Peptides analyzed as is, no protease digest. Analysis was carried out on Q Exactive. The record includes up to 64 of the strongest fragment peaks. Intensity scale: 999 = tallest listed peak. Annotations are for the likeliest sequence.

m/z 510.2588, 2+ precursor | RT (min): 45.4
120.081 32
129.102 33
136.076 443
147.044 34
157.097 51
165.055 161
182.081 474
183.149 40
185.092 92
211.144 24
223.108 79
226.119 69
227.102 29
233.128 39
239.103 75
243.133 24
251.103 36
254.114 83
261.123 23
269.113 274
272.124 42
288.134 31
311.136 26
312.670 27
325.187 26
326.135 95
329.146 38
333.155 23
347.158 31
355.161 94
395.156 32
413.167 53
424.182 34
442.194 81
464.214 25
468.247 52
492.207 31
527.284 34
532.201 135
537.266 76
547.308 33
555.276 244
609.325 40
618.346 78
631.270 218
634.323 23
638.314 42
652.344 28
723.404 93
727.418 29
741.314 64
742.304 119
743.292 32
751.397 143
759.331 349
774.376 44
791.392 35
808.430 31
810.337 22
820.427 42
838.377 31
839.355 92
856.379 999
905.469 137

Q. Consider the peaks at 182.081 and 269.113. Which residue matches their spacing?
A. For a gap of 87.032, the match is serine (S), with residue mass 87.032.

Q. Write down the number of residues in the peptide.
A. Peptide length = 9 residues.

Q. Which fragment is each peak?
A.
182.081 y1 +Y
269.113 y2 +S
211.144 b2 +LP
468.247 b4 +EQ
555.276 b5 +S
751.397 b7 +PV
251.103 y2-H2O
537.266 b5-H2O
634.323 b6-H2O
820.427 b8-H2O
183.149 a2
527.284 a5
723.404 a7
355.161 internal PEQ
442.194 internal PEQS
638.314 internal PEQSPV
136.076 imm Y

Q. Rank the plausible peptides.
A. LPEQSPVSY 0.99

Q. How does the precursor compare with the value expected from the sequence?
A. Since the calculated m/z is 510.2558, the error works out to +5.8 ppm.

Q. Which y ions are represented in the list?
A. y1 and y2.

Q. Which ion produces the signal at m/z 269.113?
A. Ion y2 is the peak at m/z 269.113: the last 2 residues (SY), charge 1+.

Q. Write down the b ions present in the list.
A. b2, b4, b5 and b7.